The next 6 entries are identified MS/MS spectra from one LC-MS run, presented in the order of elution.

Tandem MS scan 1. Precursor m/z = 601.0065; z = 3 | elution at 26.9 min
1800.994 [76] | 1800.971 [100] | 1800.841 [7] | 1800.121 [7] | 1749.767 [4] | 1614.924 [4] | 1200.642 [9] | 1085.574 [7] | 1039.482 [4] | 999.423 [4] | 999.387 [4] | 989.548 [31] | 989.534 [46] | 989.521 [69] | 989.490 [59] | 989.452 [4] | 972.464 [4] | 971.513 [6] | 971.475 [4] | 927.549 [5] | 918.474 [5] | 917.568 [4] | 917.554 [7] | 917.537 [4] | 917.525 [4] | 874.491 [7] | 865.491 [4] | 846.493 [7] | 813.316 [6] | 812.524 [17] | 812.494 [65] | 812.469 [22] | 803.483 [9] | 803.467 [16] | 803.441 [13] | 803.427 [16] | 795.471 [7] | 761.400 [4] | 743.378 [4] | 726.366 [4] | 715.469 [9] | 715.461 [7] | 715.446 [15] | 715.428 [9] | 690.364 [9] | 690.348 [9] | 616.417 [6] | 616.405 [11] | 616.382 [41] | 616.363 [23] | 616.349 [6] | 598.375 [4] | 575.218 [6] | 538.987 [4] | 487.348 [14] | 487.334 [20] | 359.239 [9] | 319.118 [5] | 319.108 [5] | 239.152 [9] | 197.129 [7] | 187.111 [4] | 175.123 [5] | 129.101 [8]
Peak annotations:
m/z 175.12: y1
m/z 359.24: y3
m/z 487.33: y4
m/z 616.38: y5
m/z 715.45: y6
m/z 812.49: y7
m/z 927.55: y8
m/z 1614.92: y14
m/z 538.99: y14^3
m/z 865.49: y15^2
m/z 761.40: b7
m/z 874.49: b8
m/z 989.49: b9
m/z 598.38: y5-H2O
m/z 795.47: y7-NH3
m/z 743.38: b7-H2O
m/z 971.51: b9-H2O
m/z 972.46: b9-NH3
m/z 846.49: a8
m/z 1800.99: parent
Leading candidate: ADLFRGTLDPVEKALR - 99%
Share of listed intensity explained: 38% | Protein: Heat shock cognate 71 kDa protein (HSPA8, P11142) | Order not shown by the fragments: L3-T7, A14-L15

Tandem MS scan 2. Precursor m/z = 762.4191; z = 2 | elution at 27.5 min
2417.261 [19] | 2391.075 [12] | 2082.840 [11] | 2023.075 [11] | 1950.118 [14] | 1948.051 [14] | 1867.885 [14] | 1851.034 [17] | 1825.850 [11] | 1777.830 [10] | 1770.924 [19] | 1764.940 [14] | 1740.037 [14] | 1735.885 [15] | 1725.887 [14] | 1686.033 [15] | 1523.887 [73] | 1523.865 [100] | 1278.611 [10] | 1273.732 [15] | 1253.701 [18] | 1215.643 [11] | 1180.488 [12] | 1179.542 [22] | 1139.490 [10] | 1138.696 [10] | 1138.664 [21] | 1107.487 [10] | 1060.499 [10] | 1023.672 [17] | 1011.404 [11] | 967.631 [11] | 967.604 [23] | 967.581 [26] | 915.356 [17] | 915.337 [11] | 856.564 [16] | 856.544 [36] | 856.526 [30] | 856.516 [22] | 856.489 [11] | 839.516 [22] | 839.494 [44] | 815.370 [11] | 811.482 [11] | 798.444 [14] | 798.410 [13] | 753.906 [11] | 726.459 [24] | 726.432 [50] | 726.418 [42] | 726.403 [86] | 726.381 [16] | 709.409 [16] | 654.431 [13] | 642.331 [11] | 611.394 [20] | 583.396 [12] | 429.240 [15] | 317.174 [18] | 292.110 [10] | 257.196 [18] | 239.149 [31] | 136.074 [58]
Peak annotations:
m/z 798.41: y7
m/z 611.39: b5
m/z 726.42: b6
m/z 839.49: b7
m/z 967.60: b8
m/z 1138.66: b10
m/z 709.41: b6-NH3
m/z 583.40: a5
m/z 753.91: parent-NH3^2
m/z 136.07: imm(Y)
Leading candidate: RLLEVDLKNGYGF - 90%
Share of listed intensity explained: 19% | Protein: Serine/arginine-rich splicing factor 6 (SRSF6, Q13247) | Order not shown by the fragments: R1-V5, N9-G10, Y11-F13

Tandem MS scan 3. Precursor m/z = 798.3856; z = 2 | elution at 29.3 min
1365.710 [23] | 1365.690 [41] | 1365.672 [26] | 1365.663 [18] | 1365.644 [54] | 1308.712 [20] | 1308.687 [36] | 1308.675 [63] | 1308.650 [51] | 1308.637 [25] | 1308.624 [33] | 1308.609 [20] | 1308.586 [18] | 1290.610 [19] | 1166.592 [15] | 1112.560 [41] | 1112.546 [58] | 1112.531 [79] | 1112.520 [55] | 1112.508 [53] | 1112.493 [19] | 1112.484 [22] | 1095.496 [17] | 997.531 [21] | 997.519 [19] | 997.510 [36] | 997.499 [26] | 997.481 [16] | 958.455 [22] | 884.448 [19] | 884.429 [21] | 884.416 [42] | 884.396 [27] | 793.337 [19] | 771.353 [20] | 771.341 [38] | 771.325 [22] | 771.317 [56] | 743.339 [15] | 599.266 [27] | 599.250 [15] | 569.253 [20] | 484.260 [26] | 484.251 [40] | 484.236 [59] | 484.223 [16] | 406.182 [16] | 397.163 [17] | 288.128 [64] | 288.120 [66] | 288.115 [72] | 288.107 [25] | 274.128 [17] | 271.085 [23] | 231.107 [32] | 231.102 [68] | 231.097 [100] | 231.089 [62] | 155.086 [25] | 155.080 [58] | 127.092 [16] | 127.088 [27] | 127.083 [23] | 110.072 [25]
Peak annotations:
m/z 231.10: y2
m/z 288.12: y3
m/z 484.24: y5
m/z 599.27: y6
m/z 155.08: b2
m/z 406.18: b4
m/z 569.25: b5
m/z 771.33: b7
m/z 884.42: b8
m/z 997.50: b9
m/z 1112.52: b10
m/z 1308.64: b12
m/z 1365.66: b13
m/z 274.13: b3-H2O
m/z 1095.50: b10-NH3
m/z 1290.61: b12-H2O
m/z 127.09: a2
m/z 743.34: a7
m/z 110.07: imm(H)
Leading candidate: GPHNYCVILDPVGPD - 99%
Share of listed intensity explained: 30% | Protein: Major vault protein (MVP, Q14764) | Order not shown by the fragments: G1-P2, H3-N4, C6-V7, P11-V12, P14-D15

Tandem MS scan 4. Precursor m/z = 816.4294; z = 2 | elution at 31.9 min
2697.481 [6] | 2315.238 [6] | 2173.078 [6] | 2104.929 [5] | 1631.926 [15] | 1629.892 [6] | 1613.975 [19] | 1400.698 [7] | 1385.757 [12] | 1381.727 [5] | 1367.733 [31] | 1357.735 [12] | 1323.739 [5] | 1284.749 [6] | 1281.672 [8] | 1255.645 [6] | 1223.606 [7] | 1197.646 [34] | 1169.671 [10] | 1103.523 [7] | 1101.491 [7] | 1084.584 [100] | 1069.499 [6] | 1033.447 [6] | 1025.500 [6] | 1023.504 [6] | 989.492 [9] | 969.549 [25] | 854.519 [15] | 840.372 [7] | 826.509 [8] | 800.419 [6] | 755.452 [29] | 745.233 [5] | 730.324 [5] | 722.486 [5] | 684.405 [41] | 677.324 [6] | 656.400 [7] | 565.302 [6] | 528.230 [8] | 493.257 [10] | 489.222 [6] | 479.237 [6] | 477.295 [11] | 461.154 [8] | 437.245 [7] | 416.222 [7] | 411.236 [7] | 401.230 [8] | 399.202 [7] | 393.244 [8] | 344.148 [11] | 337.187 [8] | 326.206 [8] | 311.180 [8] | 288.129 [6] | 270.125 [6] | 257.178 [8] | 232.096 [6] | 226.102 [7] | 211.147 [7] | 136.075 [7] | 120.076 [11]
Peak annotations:
m/z 684.41: b6
m/z 755.45: b7
m/z 854.52: b8
m/z 969.55: b9
m/z 1084.58: b10
m/z 1197.65: b11
m/z 1385.76: b13
m/z 1281.67: b12-NH3
m/z 1367.73: b13-H2O
m/z 1169.67: a11
m/z 1357.74: a13
m/z 344.15: int DDI
Leading candidate: VRVLTDAVDDITSID - 99%
Share of listed intensity explained: 46% | Protein: Catenin alpha-1 (CTNNA1, P35221) | Order not shown by the fragments: V1-D6, T12-S13, I14-D15

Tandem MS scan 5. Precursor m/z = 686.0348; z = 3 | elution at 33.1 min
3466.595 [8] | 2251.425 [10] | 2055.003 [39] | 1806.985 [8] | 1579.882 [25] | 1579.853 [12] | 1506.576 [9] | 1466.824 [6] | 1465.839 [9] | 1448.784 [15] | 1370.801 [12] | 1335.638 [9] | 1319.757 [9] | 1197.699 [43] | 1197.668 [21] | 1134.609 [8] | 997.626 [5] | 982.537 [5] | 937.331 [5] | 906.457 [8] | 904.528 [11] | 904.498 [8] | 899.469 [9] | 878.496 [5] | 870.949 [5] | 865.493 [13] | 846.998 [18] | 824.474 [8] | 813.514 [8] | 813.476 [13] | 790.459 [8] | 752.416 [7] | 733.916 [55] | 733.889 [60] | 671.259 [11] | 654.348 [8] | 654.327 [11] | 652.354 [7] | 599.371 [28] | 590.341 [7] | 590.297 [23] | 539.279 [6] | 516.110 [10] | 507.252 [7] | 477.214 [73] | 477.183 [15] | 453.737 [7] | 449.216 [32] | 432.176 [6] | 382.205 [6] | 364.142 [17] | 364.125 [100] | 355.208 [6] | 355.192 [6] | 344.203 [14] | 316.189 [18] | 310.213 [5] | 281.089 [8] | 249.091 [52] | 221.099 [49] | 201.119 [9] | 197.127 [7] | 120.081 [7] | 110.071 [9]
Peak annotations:
m/z 316.19: y3
m/z 813.48: y7
m/z 1197.70: y10
m/z 599.37: y10^2
m/z 1466.82: y13
m/z 733.89: y13^2
m/z 1579.88: y14
m/z 790.46: y14^2
m/z 847.00: y15^2
m/z 904.50: y16^2
m/z 249.09: b2
m/z 364.13: b3
m/z 477.21: b4
m/z 590.30: b5
m/z 870.95: b15^2
m/z 201.12: y2-H2O
m/z 590.34: y10-H2O^2
m/z 1448.78: y13-H2O
m/z 221.10: a2
m/z 449.22: a4
m/z 197.13: int PV
m/z 654.33: int PGDLRD
m/z 110.07: imm(H)
Leading candidate: (pyro)-QHDLIPGDLRDLRVEPVT - 90%
Share of listed intensity explained: 58% | Protein: Interleukin-17 receptor B (IL17RB, Q9NRM6) | Order not shown by the fragments: Q1-H2, P6-D8, L9-D11, L12-E15, P16-T18

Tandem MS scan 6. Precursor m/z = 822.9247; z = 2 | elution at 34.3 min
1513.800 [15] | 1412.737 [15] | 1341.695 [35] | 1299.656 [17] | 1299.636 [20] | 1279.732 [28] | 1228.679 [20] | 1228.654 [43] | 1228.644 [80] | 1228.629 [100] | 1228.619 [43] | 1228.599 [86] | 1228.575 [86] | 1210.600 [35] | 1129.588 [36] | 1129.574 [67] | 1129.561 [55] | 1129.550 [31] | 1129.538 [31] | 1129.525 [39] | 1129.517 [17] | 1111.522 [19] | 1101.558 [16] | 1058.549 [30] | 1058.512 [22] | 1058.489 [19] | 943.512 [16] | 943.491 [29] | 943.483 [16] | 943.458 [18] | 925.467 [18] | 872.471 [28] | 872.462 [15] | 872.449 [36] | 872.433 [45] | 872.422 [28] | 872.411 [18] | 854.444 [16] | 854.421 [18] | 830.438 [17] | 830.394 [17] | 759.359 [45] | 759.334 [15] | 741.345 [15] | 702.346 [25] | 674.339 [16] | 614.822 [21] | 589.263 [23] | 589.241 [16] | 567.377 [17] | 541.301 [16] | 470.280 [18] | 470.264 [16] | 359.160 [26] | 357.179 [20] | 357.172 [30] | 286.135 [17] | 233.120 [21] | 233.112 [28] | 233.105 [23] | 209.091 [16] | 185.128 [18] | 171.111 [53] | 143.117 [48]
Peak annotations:
m/z 233.11: y2
m/z 943.51: y10
m/z 359.16: b3
m/z 589.24: b5
m/z 702.35: b6
m/z 759.36: b7
m/z 872.43: b8
m/z 943.48: b9
m/z 1058.49: b10
m/z 1129.54: b11
m/z 1228.60: b12
m/z 614.82: b12^2
m/z 1341.70: b13
m/z 1412.74: b14
m/z 286.14: y3-H2O
m/z 741.35: b7-H2O
m/z 854.42: b8-H2O
m/z 925.47: b9-H2O
m/z 1111.52: b11-H2O
m/z 1210.60: b12-H2O
m/z 674.34: a6
m/z 1101.56: a11
m/z 357.18: int GIAD
Leading candidate: DKDTELGIADAVIAVD - 99%
Share of listed intensity explained: 32% | Protein: Probable carboxypeptidase X1 (CPXM1, Q96SM3) | Order not shown by the fragments: D1-D3, T4-E5, V15-D16

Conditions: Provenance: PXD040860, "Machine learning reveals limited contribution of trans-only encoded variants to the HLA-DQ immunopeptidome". Source species: Homo sapiens. Conditions of this sample: run type: fraction series; strain: IHW09063; material: HLA-homozygous B lymphoblastoid cells; medium: RPMI with 15% fetal bovine serum and sodium pyruvate; extract: HLA-DQ-bound peptides (SPVL3 antibody affinity eluate); fraction: RP-HPLC fraction 23. Which protease was used? None; the peptides were measured undigested. Data acquired on TripleTOF 5600.